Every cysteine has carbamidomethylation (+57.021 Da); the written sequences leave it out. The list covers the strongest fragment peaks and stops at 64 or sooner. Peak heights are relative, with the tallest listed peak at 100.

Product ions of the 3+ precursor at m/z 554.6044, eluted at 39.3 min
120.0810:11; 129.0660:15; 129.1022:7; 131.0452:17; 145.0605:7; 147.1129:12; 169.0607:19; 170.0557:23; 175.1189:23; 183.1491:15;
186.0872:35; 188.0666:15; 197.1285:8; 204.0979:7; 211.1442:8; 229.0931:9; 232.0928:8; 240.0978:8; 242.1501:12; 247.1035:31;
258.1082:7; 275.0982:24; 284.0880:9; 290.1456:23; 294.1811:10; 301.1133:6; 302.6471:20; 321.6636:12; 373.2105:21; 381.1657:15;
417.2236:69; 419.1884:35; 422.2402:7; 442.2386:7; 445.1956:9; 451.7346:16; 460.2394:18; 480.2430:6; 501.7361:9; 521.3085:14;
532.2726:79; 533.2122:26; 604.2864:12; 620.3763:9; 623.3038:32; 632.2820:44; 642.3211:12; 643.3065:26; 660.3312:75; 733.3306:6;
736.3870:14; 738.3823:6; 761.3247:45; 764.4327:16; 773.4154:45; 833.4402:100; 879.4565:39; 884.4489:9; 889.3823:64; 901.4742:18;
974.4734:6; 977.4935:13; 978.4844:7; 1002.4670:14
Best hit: SRECVEQLQLEDR
Confidence: 0.99
Alternatives: nothing close
Modifications: only the fixed ones
Molecular formula: C66H112N22O26S
Theoretical neutral mass: 1660.7839 Da
Precursor mass error: +4.5 ppm
Explained intensity: 47%
Cleavages seen: 9 of 12
Source protein: Zinc finger protein 106 (ZNF106, Q9H2Y7)
Protein positions: 1605-1617
Species: Homo sapiens
Ions assigned: y1+ = 175.1189, internal-QL = 242.1501, b4-H2O++ = 258.1082, y2+ = 290.1456, y5-H2O++ = 321.6636, b6++ = 381.1657, y3+ = 419.1884, y7-H2O++ = 442.2386, b7++ = 445.1956, b8++ = 501.7361, y4+ = 532.2726, b4+ = 533.2122, a5+ = 604.2864, b5+ = 632.2820, y5-H2O+ = 642.3211, y5-NH3+ = 643.3065, y5+ = 660.3312, a6+ = 733.3306, b6+ = 761.3247, y6+ = 773.4154, y7-NH3+ = 884.4489, b7+ = 889.3823, y7+ = 901.4742, a8+ = 974.4734, b8+ = 1002.4670

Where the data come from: Sample: Homo sapiens. Sample conditions: strain: U2OS; treatment: untreated; time: 0 h; extract: His10-SUMO-2 conjugate purification (denaturing). The sample was digested using trypsin. The method of fragmentation was HCD.